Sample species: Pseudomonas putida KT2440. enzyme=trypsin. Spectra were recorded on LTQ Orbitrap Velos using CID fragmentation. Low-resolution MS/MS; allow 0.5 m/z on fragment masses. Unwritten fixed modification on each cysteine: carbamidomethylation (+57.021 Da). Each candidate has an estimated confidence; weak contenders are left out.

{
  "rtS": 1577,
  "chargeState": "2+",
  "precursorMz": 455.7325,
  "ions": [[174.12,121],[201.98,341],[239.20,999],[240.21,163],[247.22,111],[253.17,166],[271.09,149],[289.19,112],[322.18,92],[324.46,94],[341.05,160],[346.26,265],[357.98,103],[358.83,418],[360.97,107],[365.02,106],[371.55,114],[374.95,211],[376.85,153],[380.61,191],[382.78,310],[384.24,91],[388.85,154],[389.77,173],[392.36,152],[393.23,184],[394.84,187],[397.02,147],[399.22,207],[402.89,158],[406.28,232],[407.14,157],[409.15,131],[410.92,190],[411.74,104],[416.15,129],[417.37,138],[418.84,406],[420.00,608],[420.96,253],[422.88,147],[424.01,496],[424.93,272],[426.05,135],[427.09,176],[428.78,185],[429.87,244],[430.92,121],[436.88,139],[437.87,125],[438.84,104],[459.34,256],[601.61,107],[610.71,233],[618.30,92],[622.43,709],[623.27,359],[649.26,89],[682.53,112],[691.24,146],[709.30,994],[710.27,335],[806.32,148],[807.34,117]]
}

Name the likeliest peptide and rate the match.
1. NSSYLQAK 0.90

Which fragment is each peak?
y6: 709.30
y5: 622.43
y5 13C: 623.27
b2: 201.98
y6 13C: 710.27
y3: 346.26
y4: 459.34
b3-18: 271.09
a2: 174.12
b3: 289.19

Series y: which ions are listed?
y3, y4, y5 and y6.

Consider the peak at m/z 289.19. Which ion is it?
The signal at m/z 289.19 is annotated b3: the first 3 residues (NSS), charge 1+.

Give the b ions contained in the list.
b2 and b3.